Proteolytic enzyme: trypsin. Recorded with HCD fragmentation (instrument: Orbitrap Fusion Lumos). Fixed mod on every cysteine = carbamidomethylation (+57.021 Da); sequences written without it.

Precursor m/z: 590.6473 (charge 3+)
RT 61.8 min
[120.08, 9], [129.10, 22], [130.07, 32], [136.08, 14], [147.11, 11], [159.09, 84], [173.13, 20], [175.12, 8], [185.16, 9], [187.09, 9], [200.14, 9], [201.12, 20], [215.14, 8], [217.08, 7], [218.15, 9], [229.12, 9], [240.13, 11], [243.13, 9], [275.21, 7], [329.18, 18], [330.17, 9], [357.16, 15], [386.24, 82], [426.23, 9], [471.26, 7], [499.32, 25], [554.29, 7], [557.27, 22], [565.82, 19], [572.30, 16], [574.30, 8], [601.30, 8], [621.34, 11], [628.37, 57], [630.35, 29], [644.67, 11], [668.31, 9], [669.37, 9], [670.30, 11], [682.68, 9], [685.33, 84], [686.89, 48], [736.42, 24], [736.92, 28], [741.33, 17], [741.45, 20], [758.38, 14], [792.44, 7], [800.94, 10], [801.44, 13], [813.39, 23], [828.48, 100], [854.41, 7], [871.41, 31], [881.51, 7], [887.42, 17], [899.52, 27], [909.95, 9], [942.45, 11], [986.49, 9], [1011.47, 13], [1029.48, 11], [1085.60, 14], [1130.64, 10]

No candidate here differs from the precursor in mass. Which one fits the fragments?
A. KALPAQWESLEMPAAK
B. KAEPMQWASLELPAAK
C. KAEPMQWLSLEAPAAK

KAEPMQWASLELPAAK, listed as B. Match counts for b and y ions: 4 for A, 17 for B and 11 for C.

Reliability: 99%
Peak identities:
147.11: y1+
218.15: y2+
386.24: y4+
499.32: y5+
628.37: y6+
741.45: y7+
828.48: y8+
899.52: y9+
1085.60: y10+
200.14: b2+
329.18: b3+
426.23: b4+
557.27: b5+
685.33: b6+
871.41: b7+
942.45: b8+
1029.48: b9+
129.10: y1-H2O+
201.12: y2-NH3+
881.51: y9-H2O+
668.31: b6-NH3+
1011.47: b9-H2O+
215.14: int. LE-CO
240.13: int. PAA
243.13: int. LE
330.17: int. SLE
357.16: int. PMQ
159.09: imm(W)